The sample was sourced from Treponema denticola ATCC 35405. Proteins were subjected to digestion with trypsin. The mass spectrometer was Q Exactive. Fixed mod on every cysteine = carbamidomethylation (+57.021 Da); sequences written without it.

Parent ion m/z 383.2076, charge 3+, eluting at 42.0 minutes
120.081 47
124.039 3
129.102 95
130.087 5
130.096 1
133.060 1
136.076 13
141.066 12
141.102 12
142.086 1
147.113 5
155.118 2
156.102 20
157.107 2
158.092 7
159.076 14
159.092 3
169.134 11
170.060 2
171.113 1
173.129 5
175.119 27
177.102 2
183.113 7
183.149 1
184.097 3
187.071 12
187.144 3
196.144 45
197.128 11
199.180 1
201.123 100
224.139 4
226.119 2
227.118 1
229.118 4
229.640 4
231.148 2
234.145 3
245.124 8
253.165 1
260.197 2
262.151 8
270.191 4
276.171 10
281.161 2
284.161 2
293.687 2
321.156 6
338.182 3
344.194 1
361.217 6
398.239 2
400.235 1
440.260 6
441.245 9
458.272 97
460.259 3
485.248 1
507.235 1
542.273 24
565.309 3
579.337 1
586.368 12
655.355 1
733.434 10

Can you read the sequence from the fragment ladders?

Neutral mass 1146.601 Da (precursor m/z 383.2076, 3+).

Series: y; read from: C-terminus; start: water plus a proton (19.018):
y1 175.119: +156.101 = R
y2 262.151: +87.032 = S
y3 361.217: +99.066 = V
y4 458.272: +97.055 = P
y5 586.368: +128.096 = K
y6 733.434: +147.066 = F
Going from the last y ion to the whole peptide (MH+): 414.17 = an unassigned stretch

From these steps alone: {414.17}FKPVSR.

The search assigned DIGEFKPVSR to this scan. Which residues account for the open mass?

414.17 Da is DIGE, whose residues add up to 414.175.
Calculated mass 1146.603 Da; observed 1146.601 Da.

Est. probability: 0.99
Labelled peaks: Imm-F = 120.081, y1-H2O = 157.107, y1-NH3 = 158.092, int GE-CO = 159.076, int PV-CO = 169.134, int IG = 171.113, y1 = 175.119, int GE = 187.071, int PV = 197.128, a2 = 201.123, b2 = 229.118, y4 2+ = 229.640, y2-NH3 = 245.124, y2 = 262.151, int FK = 276.171, int PVS = 284.161, y5 2+ = 293.687, y3-NH3 = 344.194, y3 = 361.217, y4-H2O = 440.260, y4-NH3 = 441.245, y4 = 458.272, y8 2+ = 460.259, y5 = 586.368, y6 = 733.434